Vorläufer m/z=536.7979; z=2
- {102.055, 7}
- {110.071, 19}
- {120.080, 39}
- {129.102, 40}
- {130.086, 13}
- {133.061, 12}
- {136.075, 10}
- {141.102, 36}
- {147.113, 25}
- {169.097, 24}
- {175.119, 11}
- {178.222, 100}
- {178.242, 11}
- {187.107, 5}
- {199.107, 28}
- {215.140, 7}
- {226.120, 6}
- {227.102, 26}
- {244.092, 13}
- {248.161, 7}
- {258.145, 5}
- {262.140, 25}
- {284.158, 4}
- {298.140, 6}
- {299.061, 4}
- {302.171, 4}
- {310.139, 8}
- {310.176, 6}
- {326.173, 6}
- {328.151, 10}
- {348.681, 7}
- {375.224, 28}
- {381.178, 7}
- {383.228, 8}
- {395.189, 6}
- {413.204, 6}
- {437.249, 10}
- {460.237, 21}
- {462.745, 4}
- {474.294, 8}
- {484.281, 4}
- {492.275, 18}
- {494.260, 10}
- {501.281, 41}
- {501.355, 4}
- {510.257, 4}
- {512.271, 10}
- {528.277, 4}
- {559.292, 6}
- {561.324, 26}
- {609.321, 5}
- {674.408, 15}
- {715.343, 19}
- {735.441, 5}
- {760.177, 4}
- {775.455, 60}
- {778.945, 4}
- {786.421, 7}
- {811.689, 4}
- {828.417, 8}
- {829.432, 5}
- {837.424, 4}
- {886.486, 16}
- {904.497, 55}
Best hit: APETLSVLDK (99%)
Modifications: none
Chemical formula: C47H81N11O17
Bonds covered: 9 of 9
Precursor neutral mass: 1071.581 Da
Order not shown by the fragments: none
Annotated peaks:
- {102.055, 7} [Imm-E]
- {110.071, 19} [none]
- {120.080, 39} [none]
- {129.102, 40} [y1-H2O]
- {130.086, 13} [y1-NH3]
- {133.061, 12} [none]
- {136.075, 10} [none]
- {141.102, 36} [a2]
- {147.113, 25} [y1]
- {169.097, 24} [b2]
- {175.119, 11} [none]
- {178.222, 100} [none]
- {178.242, 11} [none]
- {187.107, 5} [int(SV)]
- {199.107, 28} [int(PE-CO)]
- {215.140, 7} [int(TL)]
- {226.120, 6} [none]
- {227.102, 26} [int(PE)]
- {244.092, 13} [none]
- {248.161, 7} [none]
- {258.145, 5} [none]
- {262.140, 25} [y2]
- {284.158, 4} [int(TLS-H2O)]
- {298.140, 6} [b3]
- {299.061, 4} [none]
- {302.171, 4} [int(TLS)]
- {310.139, 8} [int(PET-H2O)]
- {310.176, 6} [none]
- {326.173, 6} [none]
- {328.151, 10} [int(PET)]
- {348.681, 7} [none]
- {375.224, 28} [y3]
- {381.178, 7} [b4-H2O]
- {383.228, 8} [none]
- {395.189, 6} [none]
- {413.204, 6} [none]
- {437.249, 10} [none]
- {460.237, 21} [none]
- {462.745, 4} [none]
- {474.294, 8} [y4]
- {484.281, 4} [none]
- {492.275, 18} [y9-H2O++]
- {494.260, 10} [b5-H2O]
- {501.281, 41} [y9++]
- {501.355, 4} [none]
- {510.257, 4} [none]
- {512.271, 10} [b5]
- {528.277, 4} [none]
- {559.292, 6} [none]
- {561.324, 26} [y5]
- {609.321, 5} [none]
- {674.408, 15} [y6]
- {715.343, 19} [none]
- {735.441, 5} [none]
- {760.177, 4} [none]
- {775.455, 60} [y7]
- {778.945, 4} [none]
- {786.421, 7} [none]
- {811.689, 4} [none]
- {828.417, 8} [none]
- {829.432, 5} [none]
- {837.424, 4} [none]
- {886.486, 16} [y8-H2O]
- {904.497, 55} [y8]

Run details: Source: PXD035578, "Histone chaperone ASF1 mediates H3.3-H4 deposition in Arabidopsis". The sample derives from Arabidopsis thaliana. Sample details: strain: Col-0; method: IP-MS, 140 min gradient, Orbitrap. The protease used was trypsin. Precursor fragmentation: HCD.